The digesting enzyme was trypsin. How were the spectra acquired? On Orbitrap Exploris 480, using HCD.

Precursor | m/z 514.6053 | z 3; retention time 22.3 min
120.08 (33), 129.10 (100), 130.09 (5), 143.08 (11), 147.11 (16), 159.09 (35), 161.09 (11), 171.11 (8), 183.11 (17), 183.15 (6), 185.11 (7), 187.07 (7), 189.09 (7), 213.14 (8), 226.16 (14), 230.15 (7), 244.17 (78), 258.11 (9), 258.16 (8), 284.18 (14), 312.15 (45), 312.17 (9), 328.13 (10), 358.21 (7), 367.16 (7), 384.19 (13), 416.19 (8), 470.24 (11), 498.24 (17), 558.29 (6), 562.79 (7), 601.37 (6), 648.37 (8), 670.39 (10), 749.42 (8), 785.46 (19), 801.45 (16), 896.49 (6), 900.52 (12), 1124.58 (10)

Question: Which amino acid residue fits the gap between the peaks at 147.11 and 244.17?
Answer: The gap equals 97.06 and corresponds to proline (P), which has a residue mass of 97.05.

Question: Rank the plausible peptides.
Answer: STTKPMFTFKEPK
Probability correct: 99%

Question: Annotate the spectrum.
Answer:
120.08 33 F immonium
129.10 100 y1-H2O
130.09 5 y1-NH3
143.08 11 none
147.11 16 y1
159.09 35 none
161.09 11 a2
171.11 8 none
183.11 17 none
183.15 6 none
185.11 7 none
187.07 7 none
189.09 7 b2
213.14 8 none
226.16 14 y2-H2O
230.15 7 none
244.17 78 y2
258.11 9 none
258.16 8 none
284.18 14 none
312.15 45 none
312.17 9 none
328.13 10 none
358.21 7 none
367.16 7 none
384.19 13 none
416.19 8 none
470.24 11 none
498.24 17 none
558.29 6 none
562.79 7 y9²⁺
601.37 6 none
648.37 8 y5
670.39 10 none
749.42 8 y6
785.46 19 none
801.45 16 none
896.49 6 y7
900.52 12 none
1124.58 10 y9
Probably mixed in: KVEAPFIPK, charge 2, m/z 514.81; its peaks: y5 at 601.37, b7 at 785.46, y7 at 801.45, y8 at 900.52